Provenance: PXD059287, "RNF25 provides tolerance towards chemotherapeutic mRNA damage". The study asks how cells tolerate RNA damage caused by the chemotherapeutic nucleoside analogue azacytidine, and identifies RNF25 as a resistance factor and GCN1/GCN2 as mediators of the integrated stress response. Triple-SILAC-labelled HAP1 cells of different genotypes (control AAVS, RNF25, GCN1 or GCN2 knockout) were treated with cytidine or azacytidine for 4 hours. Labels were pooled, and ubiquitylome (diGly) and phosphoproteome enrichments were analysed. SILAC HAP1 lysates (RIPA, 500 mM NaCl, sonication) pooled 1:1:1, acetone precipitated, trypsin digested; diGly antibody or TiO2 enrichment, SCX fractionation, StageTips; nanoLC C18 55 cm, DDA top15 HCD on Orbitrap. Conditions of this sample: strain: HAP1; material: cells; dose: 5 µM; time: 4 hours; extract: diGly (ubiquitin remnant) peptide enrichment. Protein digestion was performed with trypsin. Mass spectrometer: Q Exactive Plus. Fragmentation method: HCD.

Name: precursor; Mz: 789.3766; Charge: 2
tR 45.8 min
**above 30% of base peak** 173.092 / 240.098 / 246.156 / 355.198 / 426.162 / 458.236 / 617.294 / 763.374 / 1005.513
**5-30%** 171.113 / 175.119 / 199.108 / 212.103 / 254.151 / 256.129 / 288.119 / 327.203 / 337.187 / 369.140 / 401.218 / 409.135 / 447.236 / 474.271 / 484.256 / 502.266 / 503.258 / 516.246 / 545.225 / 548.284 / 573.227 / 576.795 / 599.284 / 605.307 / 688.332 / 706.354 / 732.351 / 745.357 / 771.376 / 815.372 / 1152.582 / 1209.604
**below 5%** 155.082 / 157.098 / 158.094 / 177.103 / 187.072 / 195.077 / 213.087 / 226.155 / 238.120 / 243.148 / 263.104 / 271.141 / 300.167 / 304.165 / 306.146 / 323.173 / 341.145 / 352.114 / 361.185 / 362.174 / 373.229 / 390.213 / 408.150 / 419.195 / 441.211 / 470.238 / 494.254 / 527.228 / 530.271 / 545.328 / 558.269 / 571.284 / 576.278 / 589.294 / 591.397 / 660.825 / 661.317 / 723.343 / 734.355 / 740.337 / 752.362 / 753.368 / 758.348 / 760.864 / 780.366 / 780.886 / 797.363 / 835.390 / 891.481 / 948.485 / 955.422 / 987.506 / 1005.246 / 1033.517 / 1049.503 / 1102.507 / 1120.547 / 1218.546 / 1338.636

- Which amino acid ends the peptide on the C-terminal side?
  Arginine, i.e. R.

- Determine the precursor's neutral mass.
  Computed: 1576.739 Da. Method: (m/z − 1.00728) × 2.

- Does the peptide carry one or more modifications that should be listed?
  Yes. Modification list: cyclisation to pyroglutamate on the N-terminus and a diglycine remnant of ubiquitin on K6.

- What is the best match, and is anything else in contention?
  (pyro)-QQEGFK(gg)GTFPDAR (prob. 99%)

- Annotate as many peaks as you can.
  158.094 (y1-NH3) | 175.119 (y1) | 187.072 (internal EG) | 212.103 (a2) | 213.087 (internal PD) | 240.098 (b2) | 246.156 (y2) | 300.167 (internal K(gg)G) | 306.146 (internal GTF) | 341.145 (a3) | 352.114 (b3-NH3) | 361.185 (y3) | 369.140 (b3) | 390.213 (internal FK(gg)) | 408.150 (b4-H2O) | 409.135 (b4-NH3) | 426.162 (b4) | 441.211 (y4-NH3) | 447.236 (internal GFK(gg)) | 458.236 (y4) | 494.254 (y8-H2O++) | 503.258 (y8++) | 548.284 (internal FK(gg)GT) | 573.227 (b5) | 576.278 (internal EGFK(gg)) | 576.795 (y9++) | 605.307 (y5) | 660.825 (y11-H2O++) | 661.317 (y11-NH3++) | 706.354 (y6) | 745.357 (y7-H2O) | 763.374 (y7) | 780.366 (prec-H2O++) | 797.363 (b6-H2O) | 815.372 (b6) | 955.422 (b8-H2O) | 987.506 (y8-H2O) | 1005.513 (y8) | 1152.582 (y9) | 1209.604 (y10) | 1338.636 (y11)